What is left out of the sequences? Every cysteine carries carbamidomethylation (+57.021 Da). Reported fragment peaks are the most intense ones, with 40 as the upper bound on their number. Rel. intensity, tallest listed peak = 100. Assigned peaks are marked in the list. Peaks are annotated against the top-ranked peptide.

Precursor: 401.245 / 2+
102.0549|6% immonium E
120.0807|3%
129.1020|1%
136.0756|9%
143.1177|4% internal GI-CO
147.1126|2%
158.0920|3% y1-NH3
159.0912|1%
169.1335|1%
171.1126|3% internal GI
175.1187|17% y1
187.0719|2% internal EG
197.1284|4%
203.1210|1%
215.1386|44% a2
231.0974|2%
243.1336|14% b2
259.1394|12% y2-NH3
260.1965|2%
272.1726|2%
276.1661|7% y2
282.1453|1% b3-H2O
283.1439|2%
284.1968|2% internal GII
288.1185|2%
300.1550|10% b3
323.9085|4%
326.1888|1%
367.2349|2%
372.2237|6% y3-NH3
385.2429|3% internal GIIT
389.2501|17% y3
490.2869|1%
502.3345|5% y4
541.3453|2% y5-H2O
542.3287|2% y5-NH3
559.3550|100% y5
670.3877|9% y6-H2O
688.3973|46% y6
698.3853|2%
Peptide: LEGIITR (85%) / IEGILTR (15%)
Share of listed intensity explained: 88%
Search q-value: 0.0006
Residues the ladder does not order: none

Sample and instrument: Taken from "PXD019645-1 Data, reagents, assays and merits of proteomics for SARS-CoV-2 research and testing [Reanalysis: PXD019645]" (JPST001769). The proteins were cleaved with trypsin. Spectra were acquired on Orbitrap Fusion Lumos.